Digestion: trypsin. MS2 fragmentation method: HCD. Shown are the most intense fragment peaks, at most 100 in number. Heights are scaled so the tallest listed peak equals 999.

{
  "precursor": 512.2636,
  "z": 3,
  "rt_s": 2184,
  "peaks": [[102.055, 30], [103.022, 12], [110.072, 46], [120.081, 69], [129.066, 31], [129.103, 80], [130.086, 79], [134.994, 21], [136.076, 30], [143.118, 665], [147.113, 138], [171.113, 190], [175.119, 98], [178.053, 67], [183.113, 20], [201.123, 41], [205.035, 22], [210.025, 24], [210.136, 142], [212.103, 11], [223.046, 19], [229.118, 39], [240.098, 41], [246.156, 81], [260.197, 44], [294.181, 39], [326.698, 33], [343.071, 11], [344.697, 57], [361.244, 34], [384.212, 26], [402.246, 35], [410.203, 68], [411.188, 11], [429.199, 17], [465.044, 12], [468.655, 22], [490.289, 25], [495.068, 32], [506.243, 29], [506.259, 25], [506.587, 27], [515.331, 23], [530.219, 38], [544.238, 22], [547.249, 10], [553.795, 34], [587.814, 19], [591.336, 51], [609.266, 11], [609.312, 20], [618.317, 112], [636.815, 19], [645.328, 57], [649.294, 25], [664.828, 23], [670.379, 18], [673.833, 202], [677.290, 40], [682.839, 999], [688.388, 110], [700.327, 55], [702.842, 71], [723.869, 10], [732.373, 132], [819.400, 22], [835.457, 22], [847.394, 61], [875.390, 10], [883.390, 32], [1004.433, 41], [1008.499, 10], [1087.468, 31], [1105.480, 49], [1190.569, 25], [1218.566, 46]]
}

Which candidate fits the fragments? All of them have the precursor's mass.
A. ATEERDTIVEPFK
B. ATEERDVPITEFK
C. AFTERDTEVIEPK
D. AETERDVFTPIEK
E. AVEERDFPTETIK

E, AVEERDFPTETIK. The counts of b and y ions that match are 3 for A, 4 for B, 3 for C, 2 for D and 16 for E.

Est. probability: 99%
Interpreted peaks: y1 at 147.113 | y2 at 260.197 | y3 at 361.244 | y4 at 490.289 | y5 at 591.336 | y6 at 688.388 | y6²⁺ at 344.697 | y7 at 835.457 | y9²⁺ at 553.795 | y10²⁺ at 618.317 | y11²⁺ at 682.839 | y12²⁺ at 732.373 | b2 at 171.113 | b4 at 429.199 | b6 at 700.327 | b7 at 847.394 | y1-H2O at 129.103 | y1-NH3 at 130.086 | y6-H2O at 670.379 | y10-H2O²⁺ at 609.312 | y11-H2O²⁺ at 673.833 | b4-H2O at 411.188 | a2 at 143.118 | a7 at 819.400 | precursor-H2O³⁺ at 506.259 | precursor-NH3³⁺ at 506.587 | internal-VE-CO at 201.123 | internal-VE at 229.118 | internal-EERD at 530.219 | immonium E at 102.055 | immonium F at 120.081